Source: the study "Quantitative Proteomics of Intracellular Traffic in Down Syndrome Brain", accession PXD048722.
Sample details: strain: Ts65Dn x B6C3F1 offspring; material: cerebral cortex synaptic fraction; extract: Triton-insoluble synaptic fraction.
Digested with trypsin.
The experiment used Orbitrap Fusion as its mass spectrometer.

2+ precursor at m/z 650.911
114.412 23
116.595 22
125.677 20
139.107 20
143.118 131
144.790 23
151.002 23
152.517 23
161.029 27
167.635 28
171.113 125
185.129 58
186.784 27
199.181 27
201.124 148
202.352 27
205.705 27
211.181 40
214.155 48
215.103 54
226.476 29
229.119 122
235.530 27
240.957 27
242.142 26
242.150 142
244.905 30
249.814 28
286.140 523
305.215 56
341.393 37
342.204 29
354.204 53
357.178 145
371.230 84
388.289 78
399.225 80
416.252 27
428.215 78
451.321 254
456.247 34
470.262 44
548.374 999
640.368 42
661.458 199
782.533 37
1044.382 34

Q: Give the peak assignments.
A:
y1 451.321
y2 548.374
y3 661.458
b2 171.113
b3 286.140
b4 399.225
b6 640.368
a2 143.118
a4 371.230
internal-DL-CO 201.124
internal-LQ-CO 214.155
internal-VD 215.103
internal-DL 229.119
internal-LQ 242.150
internal-DLQ 357.178
internal-VDLQ 456.247
internal-DLQI 470.262
tag ion 305.215

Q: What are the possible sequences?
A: AVDLQILPK[TMTpro]
Confidence: confident, 99%

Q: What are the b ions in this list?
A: b2, b3, b4 and b6.

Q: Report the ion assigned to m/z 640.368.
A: m/z 640.368: b6, the first 6 residues (AVDLQI), charge 1+.

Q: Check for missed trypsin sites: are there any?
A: None present.